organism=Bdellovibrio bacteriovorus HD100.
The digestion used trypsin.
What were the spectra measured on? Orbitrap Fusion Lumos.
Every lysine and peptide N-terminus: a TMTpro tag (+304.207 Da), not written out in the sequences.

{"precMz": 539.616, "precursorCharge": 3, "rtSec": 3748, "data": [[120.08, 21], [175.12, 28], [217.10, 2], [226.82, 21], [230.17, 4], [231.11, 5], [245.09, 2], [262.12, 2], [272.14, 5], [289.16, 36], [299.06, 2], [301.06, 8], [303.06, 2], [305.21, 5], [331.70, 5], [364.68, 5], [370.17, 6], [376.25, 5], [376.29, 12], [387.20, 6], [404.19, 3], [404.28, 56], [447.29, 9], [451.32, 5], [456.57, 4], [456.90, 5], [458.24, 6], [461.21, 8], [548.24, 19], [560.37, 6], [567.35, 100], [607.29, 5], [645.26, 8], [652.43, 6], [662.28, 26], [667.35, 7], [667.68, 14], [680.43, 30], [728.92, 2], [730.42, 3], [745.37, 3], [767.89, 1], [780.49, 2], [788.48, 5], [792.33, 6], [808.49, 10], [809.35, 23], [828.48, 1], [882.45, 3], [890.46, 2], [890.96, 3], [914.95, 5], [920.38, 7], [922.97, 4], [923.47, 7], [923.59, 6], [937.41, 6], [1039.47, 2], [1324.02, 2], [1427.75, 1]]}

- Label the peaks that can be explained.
  y1	175.12
y2	289.16
y3	404.19
y4	461.21
y5	548.24
y6	662.28
y7	809.35
y8	937.41
y10++	607.29
b1	404.28
b2	567.35
b3	680.43
b4	808.49
y2-NH3	272.14
y6-NH3	645.26
y7-NH3	792.33
y8-NH3	920.38
a1	376.29
a3	652.43
a4	780.49
internal FN	262.12
immonium F	120.08
tag ion	305.21

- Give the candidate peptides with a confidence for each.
  #1 VYIQFNSGDNR [99%]